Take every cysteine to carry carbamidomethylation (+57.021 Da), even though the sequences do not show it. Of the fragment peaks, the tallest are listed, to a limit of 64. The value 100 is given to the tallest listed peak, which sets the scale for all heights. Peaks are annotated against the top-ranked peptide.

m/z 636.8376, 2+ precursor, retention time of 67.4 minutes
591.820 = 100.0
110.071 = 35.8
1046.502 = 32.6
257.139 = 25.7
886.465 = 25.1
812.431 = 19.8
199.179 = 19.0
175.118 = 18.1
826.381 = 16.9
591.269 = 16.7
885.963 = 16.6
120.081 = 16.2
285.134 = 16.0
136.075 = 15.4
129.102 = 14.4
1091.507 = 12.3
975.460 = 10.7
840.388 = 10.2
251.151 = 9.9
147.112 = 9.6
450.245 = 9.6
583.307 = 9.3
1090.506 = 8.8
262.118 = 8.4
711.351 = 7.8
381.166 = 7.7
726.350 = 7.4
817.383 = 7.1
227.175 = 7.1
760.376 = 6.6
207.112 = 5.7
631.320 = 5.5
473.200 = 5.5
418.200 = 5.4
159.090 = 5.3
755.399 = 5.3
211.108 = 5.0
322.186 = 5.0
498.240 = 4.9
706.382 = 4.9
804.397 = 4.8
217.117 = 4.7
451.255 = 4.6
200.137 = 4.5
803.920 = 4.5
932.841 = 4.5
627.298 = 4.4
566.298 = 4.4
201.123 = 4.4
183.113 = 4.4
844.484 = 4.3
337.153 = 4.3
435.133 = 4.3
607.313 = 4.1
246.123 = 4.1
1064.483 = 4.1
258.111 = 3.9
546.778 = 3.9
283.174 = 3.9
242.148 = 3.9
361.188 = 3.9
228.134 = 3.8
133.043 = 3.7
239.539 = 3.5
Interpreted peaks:
  1046.502 y10
  199.179 a2
  175.118 y1
  975.460 y9
  817.383 y7
  227.175 b2
  631.320 y6
  418.200 y4
  159.090 immonium W
  361.188 y3
Potential peptides:
1. ILAGTWNVGEGR (confidence 99%)
Modifications: none; Formula: C56H89N17O17; Precursor error: -1.2 ppm; Intensity explained: 17%; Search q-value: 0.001; Order not fixed by the main ion series: G4-T5, N7-V8, E10-G11

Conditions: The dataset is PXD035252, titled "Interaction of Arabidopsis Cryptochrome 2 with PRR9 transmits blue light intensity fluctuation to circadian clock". The sample derives from Arabidopsis thaliana. Sample conditions: genotype: PRR9:PRR9-GFP transgenic; material: seedlings; treatment: blue light 40 µmol m-2 s-1; time: 5 h blue light from ZT0 (ZT5); medium: MS medium with 3% sucrose; extract: GFP-Trap immunoprecipitation of PRR9-GFP, on-bead trypsin digest. Protein cleavage by trypsin. The peptide ions were fragmented by HCD; the mass spectrometer was Orbitrap Fusion Lumos.